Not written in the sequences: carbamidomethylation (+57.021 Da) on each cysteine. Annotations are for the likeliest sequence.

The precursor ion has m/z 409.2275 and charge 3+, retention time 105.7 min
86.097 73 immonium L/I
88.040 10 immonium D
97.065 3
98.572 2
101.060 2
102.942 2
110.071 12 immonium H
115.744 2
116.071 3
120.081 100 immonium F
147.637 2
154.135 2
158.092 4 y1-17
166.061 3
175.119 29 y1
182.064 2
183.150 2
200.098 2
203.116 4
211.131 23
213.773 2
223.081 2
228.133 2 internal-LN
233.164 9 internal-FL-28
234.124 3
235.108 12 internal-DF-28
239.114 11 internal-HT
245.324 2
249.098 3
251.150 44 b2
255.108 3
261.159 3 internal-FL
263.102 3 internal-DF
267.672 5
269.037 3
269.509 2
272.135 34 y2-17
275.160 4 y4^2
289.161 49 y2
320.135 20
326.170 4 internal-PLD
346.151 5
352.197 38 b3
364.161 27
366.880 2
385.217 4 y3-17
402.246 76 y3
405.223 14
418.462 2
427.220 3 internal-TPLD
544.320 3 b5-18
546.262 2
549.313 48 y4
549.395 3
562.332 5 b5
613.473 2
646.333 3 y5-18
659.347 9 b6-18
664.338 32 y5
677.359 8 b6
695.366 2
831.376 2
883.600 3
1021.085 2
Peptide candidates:
1) LHTPLDFLNR (99%)
PTMs: none
Precursor mass error: -0.7 ppm
Matched intensity: 79%
Protein's organism: Mytilus edulis
Observed mass: 1224.661 Da

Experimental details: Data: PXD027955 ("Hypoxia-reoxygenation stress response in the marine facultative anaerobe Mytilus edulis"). The sample was prepared from Mytilus edulis. Sample conditions: material: digestive gland mitochondria; extract: phosphoprotein enrichment; treatment: normoxic control. For digestion, trypsin was used. Recorded on Q Exactive.